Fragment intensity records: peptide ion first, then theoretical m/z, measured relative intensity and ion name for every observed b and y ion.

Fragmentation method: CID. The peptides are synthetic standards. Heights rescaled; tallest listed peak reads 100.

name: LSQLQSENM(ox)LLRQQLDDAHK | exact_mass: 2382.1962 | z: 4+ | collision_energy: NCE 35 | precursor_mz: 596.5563
728.367 : 100 (y18^3)
757.378 : 75 (y19^3)
685.681 : 73 (y17^3)
647.986 : 41 (y16^3)
612.328 : 38 (y10^2)
668.870 : 28 (y11^2)
570.325 : 21 (b5)
533.275 : 20 (y13^3)
555.786 : 20 (y9^2)
799.409 : 20 (y13^2)
585.263 : 16 (y5)
907.447 : 16 (y15^2)
442.266 : 12 (b4)
742.388 : 12 (y12^2)
576.290 : 11 (y14^3)
605.300 : 9 (y15^3)
329.182 : 8 (b3)
698.347 : 8 (y6)
201.123 : 6 (b2)
495.261 : 6 (y12^3)
843.436 : 6 (b14^2)
355.209 : 5 (y3)
470.236 : 5 (y4)
477.736 : 4 (y8^2)
657.357 : 3 (b6)
786.399 : 3 (b7)
900.442 : 3 (b8)
1047.478 : 3 (b9)
235.622 : 2 (y4^2)
284.172 : 2 (y2)
408.555 : 2 (y10^3)
413.706 : 2 (y7^2)
715.377 : 2 (b12^2)
746.371 : 2 (b19^3)
779.406 : 2 (b13^2)
899.978 : 2 (b15^2)
954.464 : 2 (y8)
1028.018 : 2 (y17^2)
349.677 : 1 (y6^2)
446.249 : 1 (y11^3)
826.405 : 1 (y7)
863.931 : 1 (y14^2)
$$$$

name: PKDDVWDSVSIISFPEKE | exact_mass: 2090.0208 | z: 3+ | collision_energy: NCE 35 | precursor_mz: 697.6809
736.351 : 100 (y6)
502.251 : 81 (y4)
649.319 : 77 (y5)
849.435 : 67 (y7)
908.444 : 62 (b16^2)
972.491 : 57 (b17^2)
678.346 : 52 (b12^2)
721.862 : 39 (b13^2)
621.804 : 32 (b11^2)
795.396 : 31 (b14^2)
1049.551 : 28 (y9)
856.384 : 16 (b7)
521.746 : 14 (b9^2)
962.519 : 12 (y8)
1042.484 : 12 (b9)
555.277 : 11 (b5)
943.416 : 10 (b8)
276.155 : 9 (y2)
565.262 : 9 (b10^2)
741.357 : 9 (b6)
1242.600 : 7 (b11)
425.221 : 6 (y7^2)
428.695 : 5 (b7^2)
525.279 : 5 (y9^2)
1129.516 : 5 (b10)
768.883 : 4 (y13^2)
371.182 : 3 (b6^2)
456.209 : 3 (b4)
472.211 : 3 (b8^2)
843.922 : 3 (b15^2)
405.198 : 2 (y3)
675.843 : 2 (y12^2)
226.155 : 1 (b2)
325.163 : 1 (y5^2)
481.763 : 1 (y8^2)
574.814 : 1 (y10^2)
618.330 : 1 (y11^2)
818.417 : 1 (y14^2)
1235.652 : 1 (y11)
1355.684 : 1 (b12)
$$$$

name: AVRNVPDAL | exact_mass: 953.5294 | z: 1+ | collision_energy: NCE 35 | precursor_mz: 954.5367
752.405 : 100 (b7)
540.325 : 5 (b5)
823.442 : 4 (b8)
415.219 : 3 (y4)
441.257 : 3 (b4)
327.214 : 2 (b3)
$$$$

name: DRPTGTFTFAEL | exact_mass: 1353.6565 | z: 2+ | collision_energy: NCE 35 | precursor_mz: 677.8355
612.288 : 100 (b11^2)
547.767 : 21 (b10^2)
1094.526 : 20 (b10)
1023.489 : 13 (b9)
876.421 : 10 (b8)
775.373 : 7 (b7)
1083.536 : 5 (y10)
479.250 : 4 (y4)
580.298 : 4 (y5)
628.305 : 4 (b6)
261.145 : 3 (y2)
512.248 : 3 (b9^2)
272.135 : 2 (b2)
332.182 : 2 (y3)
470.236 : 2 (b4)
620.322 : 2 (y11^2)
727.366 : 2 (y6)
1223.569 : 2 (b11)
527.257 : 1 (b5)
828.414 : 1 (y7)
885.435 : 1 (y8)
$$$$

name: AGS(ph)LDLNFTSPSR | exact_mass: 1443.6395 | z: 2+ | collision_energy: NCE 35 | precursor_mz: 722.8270
446.236 : 100 (y4)
694.352 : 83 (y6)
547.283 : 75 (y5)
808.395 : 72 (y7)
359.204 : 71 (y3)
1036.506 : 34 (y9)
921.479 : 31 (y8)
524.175 : 14 (b5)
637.259 : 11 (b6)
751.302 : 7 (b7)
898.371 : 7 (b8)
999.418 : 7 (b9)
1086.450 : 7 (b10)
687.308 : 6 (y12^2)
1149.590 : 5 (y10)
296.064 : 4 (b3)
262.151 : 2 (y2)
347.680 : 2 (y6^2)
575.299 : 2 (y10^2)
658.798 : 1 (y11^2)
1270.535 : 1 (b12)
$$$$

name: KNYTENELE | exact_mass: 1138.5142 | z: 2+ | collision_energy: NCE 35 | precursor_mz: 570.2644
992.468 : 100 (b8)
496.738 : 69 (b8^2)
879.384 : 65 (b7)
261.145 : 25 (y2)
440.196 : 20 (b7^2)
636.299 : 17 (b5)
504.230 : 12 (y4)
734.320 : 11 (y6)
750.342 : 8 (b6)
507.256 : 7 (b4)
406.208 : 6 (b3)
633.273 : 5 (y5)
897.384 : 4 (y7)
243.145 : 3 (b2)
390.187 : 2 (y3)
1011.427 : 1 (y8)
$$$$

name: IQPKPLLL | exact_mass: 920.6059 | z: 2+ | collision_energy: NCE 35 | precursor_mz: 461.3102
680.471 : 100 (y6)
242.150 : 44 (b2)
395.763 : 6 (b7^2)
790.519 : 4 (b7)
404.768 : 2 (y7^2)
340.739 : 1 (y6^2)
$$$$

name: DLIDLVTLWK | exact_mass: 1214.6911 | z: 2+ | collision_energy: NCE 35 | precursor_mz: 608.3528
874.503 : 100 (y7)
987.587 : 63 (y8)
547.324 : 62 (y4)
669.382 : 39 (b6)
646.392 : 38 (y5)
1069.593 : 35 (b9)
570.313 : 31 (b5)
494.297 : 28 (y8^2)
229.118 : 27 (b2)
333.192 : 21 (y2)
342.202 : 17 (b3)
759.476 : 17 (y6)
446.276 : 16 (y3)
883.513 : 15 (b8)
770.429 : 14 (b7)
457.229 : 12 (b4)
550.839 : 6 (y9^2)
437.755 : 2 (y7^2)
$$$$